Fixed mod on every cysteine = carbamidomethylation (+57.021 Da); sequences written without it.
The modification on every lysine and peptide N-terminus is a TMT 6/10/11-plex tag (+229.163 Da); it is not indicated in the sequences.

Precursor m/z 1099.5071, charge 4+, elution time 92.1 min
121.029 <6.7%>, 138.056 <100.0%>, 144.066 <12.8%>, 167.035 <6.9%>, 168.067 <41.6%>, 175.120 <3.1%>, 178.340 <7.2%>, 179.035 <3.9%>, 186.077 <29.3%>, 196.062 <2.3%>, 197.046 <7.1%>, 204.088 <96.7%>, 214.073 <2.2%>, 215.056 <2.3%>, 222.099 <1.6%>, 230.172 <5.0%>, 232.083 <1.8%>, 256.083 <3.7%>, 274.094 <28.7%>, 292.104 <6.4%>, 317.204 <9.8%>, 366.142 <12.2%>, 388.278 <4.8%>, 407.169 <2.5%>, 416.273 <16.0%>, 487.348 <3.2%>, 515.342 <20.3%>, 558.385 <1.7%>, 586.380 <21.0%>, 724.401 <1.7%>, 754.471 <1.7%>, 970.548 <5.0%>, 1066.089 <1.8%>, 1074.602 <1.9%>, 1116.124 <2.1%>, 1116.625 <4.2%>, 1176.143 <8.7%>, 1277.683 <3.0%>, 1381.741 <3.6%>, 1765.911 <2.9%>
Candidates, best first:
1) SVVAPATDGGLN[Glycan:HexNAc5Hex4NeuAc2]LTSTFLR isolated at M+1 (prob. 90%)
Calculated monoisotopic mass: 4392.9779 Da | Intensity explained: 87% | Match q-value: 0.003 | Protein match: Prostaglandin-H2 D-isomerase (PTGDS, P41222) | Protein's organism: Homo sapiens | Measured neutral mass: 4393.999 Da (M+1 peak)
Fragment ions: y(1) (175.120); y(6) (724.401); b(1) (317.204); b(2) (416.273); b(3) (515.342); b(4) (586.380); b(6) (754.471); b(8) (970.548); a(2) (388.278); a(3) (487.348); a(4) (558.385); HexNAc fragment oxonium (138.056); HexNAc fragment oxonium (144.066); HexNAc-2H2O oxonium (168.067); HexNAc-H2O oxonium (186.077); HexNAc oxonium (204.088); NeuAc-H2O oxonium (274.094); NeuAc oxonium (292.104); HexHexNAc oxonium (366.142); Y0^2 (1074.602); Y1^2 (1176.143); Y2^2 (1277.683); tag ion (230.172)

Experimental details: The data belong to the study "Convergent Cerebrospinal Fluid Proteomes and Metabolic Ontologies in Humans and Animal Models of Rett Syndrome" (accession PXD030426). Species listed for the study: Homo sapiens and Rattus norvegicus. Tissue lysed in 8 M urea Tris buffer with protease and phosphatase inhibitors, trypsin digested overnight, TMT labelled and pooled; analysed on Orbitrap Fusion Lumos. The peptides come from proteins digested with trypsin. Mass spectrometer Orbitrap Fusion Lumos, fragmentation HCD.